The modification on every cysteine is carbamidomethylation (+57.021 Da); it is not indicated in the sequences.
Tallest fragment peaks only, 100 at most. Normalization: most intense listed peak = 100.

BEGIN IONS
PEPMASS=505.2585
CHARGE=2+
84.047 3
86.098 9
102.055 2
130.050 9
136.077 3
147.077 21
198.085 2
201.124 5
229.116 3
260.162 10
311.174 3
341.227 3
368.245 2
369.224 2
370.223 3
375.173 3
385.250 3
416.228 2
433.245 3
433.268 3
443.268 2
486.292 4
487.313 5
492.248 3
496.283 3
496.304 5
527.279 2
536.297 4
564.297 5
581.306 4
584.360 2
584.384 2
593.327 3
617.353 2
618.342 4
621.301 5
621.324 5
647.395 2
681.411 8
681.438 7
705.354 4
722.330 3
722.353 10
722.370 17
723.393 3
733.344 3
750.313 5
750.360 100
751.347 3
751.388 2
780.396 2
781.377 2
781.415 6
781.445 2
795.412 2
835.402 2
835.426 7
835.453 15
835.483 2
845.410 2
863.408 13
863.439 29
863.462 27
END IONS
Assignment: RLYMGEIQ (confidence 90%)
Elemental formula: C44H72N12O13S
Theoretical neutral mass: 1008.5063 Da
Mass error: -3.8 ppm
Matched intensity: 55%
Bond coverage: 4 of 7
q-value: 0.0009
Organism: Homo sapiens
Residues the ladder does not order: R1-M4
Ions assigned: [(147.077, "y1"), (260.162, "y2"), (564.297, "b4"), (621.324, "b5"), (750.360, "b6"), (863.439, "b7"), (130.050, "y1-NH3"), (722.330, "y6-H2O"), (835.402, "y7-H2O"), (416.228, "b3-NH3"), (733.344, "b6-NH3"), (593.327, "a5"), (722.370, "a6"), (835.453, "a7"), (86.098, "immonium L/I"), (102.055, "immonium E"), (136.077, "immonium Y")]

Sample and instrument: The sample was sourced from Homo sapiens. Shotgun proteome profiling of a human induced pluripotent stem cell line using a long monolithic silica C18 column without prefractionation. Replicate injections were measured to build a protein database; no experimental comparison is designed. Digestion: trypsin. Note that the instrument was TripleTOF 5600.